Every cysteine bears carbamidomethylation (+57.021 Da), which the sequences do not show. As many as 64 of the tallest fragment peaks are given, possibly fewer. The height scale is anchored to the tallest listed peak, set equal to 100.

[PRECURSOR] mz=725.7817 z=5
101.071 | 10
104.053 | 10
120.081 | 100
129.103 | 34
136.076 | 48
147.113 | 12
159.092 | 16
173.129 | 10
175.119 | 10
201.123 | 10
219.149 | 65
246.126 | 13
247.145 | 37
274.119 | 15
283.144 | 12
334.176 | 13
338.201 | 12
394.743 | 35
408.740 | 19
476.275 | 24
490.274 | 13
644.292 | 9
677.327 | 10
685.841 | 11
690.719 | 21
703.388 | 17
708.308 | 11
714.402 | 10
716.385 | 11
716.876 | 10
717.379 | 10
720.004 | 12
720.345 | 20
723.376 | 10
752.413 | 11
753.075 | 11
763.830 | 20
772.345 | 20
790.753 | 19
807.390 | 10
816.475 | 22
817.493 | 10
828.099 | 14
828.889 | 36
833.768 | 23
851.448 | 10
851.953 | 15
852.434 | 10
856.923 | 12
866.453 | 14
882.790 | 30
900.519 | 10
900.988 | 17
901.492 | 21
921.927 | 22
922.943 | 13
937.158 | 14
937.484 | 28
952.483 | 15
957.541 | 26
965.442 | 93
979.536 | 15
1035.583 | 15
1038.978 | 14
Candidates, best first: {"RKDGVFLYFEDNAGVIVNNKGEMKGSAITGPVAK": "90%"}
Modifications: none; Matched intensity: 47%; Bond coverage: 13 of 33; Protein: Large ribosomal subunit protein uL14 (RPL23, P62829); Protein positions: 90-123; Neutral mass: 3623.872 Da
Labelled peaks:
101.071 | 10 "none"
104.053 | 10 "M immonium"
120.081 | 100 "F immonium"
129.103 | 34 "y1-H2O"
136.076 | 48 "Y immonium"
147.113 | 12 "y1"
159.092 | 16 "none"
173.129 | 10 "none"
175.119 | 10 "none"
201.123 | 10 "y2-NH3"
219.149 | 65 "none"
246.126 | 13 "none"
247.145 | 37 "none"
274.119 | 15 "none"
283.144 | 12 "none"
334.176 | 13 "none"
338.201 | 12 "none"
394.743 | 35 "none"
408.740 | 19 "b7 2+"
476.275 | 24 "none"
490.274 | 13 "b8 2+"
644.292 | 9 "none"
677.327 | 10 "b11-NH3 2+"
685.841 | 11 "b11 2+"
690.719 | 21 "y21 3+"
703.388 | 17 "b6"
708.308 | 11 "none"
714.402 | 10 "y22 3+"
716.385 | 11 "none"
716.876 | 10 "none"
717.379 | 10 "none"
720.004 | 12 "none"
720.345 | 20 "none"
723.376 | 10 "none"
752.413 | 11 "y23 3+"
753.075 | 11 "none"
763.830 | 20 "none"
772.345 | 20 "none"
790.753 | 19 "y24 3+"
807.390 | 10 "none"
816.475 | 22 "b7"
817.493 | 10 "none"
828.099 | 14 "none"
828.889 | 36 "none"
833.768 | 23 "y25 3+"
851.448 | 10 "y17 2+"
851.953 | 15 "y17 2+ isotope"
852.434 | 10 "none"
856.923 | 12 "none"
866.453 | 14 "none"
882.790 | 30 "y26 3+"
900.519 | 10 "y10"
900.988 | 17 "y18 2+"
901.492 | 21 "y18 2+ isotope"
921.927 | 22 "none"
922.943 | 13 "none"
937.158 | 14 "y27 3+"
937.484 | 28 "y27 3+ isotope"
952.483 | 15 "none"
957.541 | 26 "y19 2+"
965.442 | 93 "none"
979.536 | 15 "b8"
1035.583 | 15 "y21 2+"
1038.978 | 14 "none"

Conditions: Sample origin: Homo sapiens. Recorded for this sample: extract: K-GG peptide immunoprecipitation. Proteins were proteolysed with trypsin. The spectra were recorded with HCD fragmentation.